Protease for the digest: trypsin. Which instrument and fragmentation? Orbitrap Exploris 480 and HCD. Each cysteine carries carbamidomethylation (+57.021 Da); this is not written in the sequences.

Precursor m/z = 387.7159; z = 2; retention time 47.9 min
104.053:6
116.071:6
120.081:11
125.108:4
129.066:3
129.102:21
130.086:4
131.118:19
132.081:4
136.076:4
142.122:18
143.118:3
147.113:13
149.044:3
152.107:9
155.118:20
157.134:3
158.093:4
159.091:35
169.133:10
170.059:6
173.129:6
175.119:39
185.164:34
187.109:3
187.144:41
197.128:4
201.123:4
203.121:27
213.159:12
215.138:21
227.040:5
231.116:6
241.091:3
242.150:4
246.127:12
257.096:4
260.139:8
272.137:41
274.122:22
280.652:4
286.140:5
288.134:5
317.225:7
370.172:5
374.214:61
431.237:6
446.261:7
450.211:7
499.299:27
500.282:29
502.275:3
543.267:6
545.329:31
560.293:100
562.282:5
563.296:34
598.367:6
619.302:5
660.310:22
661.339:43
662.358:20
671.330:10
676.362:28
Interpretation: LTWGAAR
Match probability: 45%
Not ruled out: ITWGAAR - 45%
Annotation, assuming the first:
175.119	y1
374.214	y4
560.293	y5
280.652	y5++
661.339	y6
215.138	b2
158.093	y1-NH3
543.267	y5-NH3
272.137	y5-NH3++
197.128	b2-H2O
187.144	a2
129.066	GA internal
260.139	TW-CO internal
288.134	TW internal
159.091	immonium W